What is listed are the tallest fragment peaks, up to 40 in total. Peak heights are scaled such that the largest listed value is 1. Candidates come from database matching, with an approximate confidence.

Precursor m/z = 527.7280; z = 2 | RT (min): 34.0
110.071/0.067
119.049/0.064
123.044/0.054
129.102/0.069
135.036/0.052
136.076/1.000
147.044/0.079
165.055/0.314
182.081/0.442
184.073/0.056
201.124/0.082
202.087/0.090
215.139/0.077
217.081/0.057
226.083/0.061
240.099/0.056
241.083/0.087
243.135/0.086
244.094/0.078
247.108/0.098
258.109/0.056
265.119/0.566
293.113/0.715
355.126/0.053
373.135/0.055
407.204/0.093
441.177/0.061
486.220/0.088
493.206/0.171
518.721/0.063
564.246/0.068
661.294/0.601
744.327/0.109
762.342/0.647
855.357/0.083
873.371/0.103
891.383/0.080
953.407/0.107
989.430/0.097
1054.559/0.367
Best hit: YETPAHSSY
Conf.: confident
Molecular formula: C47H63N11O17
Calculated mass: 1053.4403 Da
Cleavages seen: 6 of 8
Source protein: FERM domain-containing protein 4B (FRMD4B, Q9Y2L6)
Location: 971-979
Observed mass: 1053.441 Da
Order taken from the database: H6-S8
Marked peaks:
110.071/0.067 <immonium H>
119.049/0.064 <n/a>
123.044/0.054 <n/a>
129.102/0.069 <n/a>
135.036/0.052 <n/a>
136.076/1.000 <immonium Y>
147.044/0.079 <n/a>
165.055/0.314 <n/a>
182.081/0.442 <y1>
184.073/0.056 <n/a>
201.124/0.082 <n/a>
202.087/0.090 <n/a>
215.139/0.077 <n/a>
217.081/0.057 <n/a>
226.083/0.061 <n/a>
240.099/0.056 <n/a>
241.083/0.087 <n/a>
243.135/0.086 <n/a>
244.094/0.078 <n/a>
247.108/0.098 <y4^2>
258.109/0.056 <n/a>
265.119/0.566 <a2>
293.113/0.715 <b2>
355.126/0.053 <n/a>
373.135/0.055 <n/a>
407.204/0.093 <internal-TPAH>
441.177/0.061 <n/a>
486.220/0.088 <n/a>
493.206/0.171 <y4>
518.721/0.063 <parent-18^2>
564.246/0.068 <y5>
661.294/0.601 <y6>
744.327/0.109 <y7-18>
762.342/0.647 <y7>
855.357/0.083 <b8-18>
873.371/0.103 <b8>
891.383/0.080 <y8>
953.407/0.107 <n/a>
989.430/0.097 <n/a>
1054.559/0.367 <n/a>

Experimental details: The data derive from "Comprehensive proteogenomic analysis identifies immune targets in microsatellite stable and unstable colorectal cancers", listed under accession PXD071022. Sample species: Homo sapiens. Sample conditions: material: primary tumor tissue (large intestine); clinical group: colorectal adenocarcinoma; extract: HLA class I peptides (W6/32 immunoprecipitation). The analysis was done without digesting the sample with a protease. Run on Orbitrap Ascend.